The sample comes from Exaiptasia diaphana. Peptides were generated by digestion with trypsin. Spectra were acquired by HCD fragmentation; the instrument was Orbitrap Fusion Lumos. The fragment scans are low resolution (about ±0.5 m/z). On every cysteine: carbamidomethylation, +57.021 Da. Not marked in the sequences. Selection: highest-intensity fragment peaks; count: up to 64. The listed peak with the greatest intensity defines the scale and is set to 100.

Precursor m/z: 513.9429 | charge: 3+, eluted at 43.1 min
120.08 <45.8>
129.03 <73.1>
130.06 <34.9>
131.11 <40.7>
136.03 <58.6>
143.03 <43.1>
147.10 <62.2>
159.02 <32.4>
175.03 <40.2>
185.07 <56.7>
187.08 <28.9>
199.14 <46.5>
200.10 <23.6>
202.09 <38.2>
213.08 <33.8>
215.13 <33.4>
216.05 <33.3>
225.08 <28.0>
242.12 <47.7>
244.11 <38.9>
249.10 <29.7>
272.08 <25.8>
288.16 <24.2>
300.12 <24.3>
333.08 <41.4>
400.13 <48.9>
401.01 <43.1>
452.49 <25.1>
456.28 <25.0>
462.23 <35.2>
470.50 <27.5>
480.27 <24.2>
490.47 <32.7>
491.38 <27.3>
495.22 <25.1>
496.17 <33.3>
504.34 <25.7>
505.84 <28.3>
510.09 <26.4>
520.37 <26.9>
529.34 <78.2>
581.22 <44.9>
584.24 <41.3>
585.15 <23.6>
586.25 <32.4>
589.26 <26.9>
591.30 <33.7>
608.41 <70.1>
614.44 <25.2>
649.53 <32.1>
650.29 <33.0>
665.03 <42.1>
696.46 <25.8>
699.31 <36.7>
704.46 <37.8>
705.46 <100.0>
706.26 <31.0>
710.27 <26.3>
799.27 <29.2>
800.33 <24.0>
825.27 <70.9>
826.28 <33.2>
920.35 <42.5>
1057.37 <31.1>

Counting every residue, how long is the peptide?
Its length is 13 residues.

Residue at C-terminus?
R, that is, arginine.

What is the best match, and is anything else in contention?
* LQIQHSELESSIR (confidence 99%)

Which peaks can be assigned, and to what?
175.03 is y1, 225.08 is b2-NH3, 242.12 is b2, 288.16 is y2, 462.23 is y4, 520.37 is y9-H2O++, 529.34 is y9++, 591.30 is y5, 650.29 is y11++, 704.46 is y6, 920.35 is y8, 1057.37 is y9

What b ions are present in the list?
b2.

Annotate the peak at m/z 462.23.
The ion at m/z 462.23 is y4, corresponding to the last 4 residues (SSIR), charge 1+.

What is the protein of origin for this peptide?
Uncharacterized protein (A0A913WWD4), residues 2349 to 2361.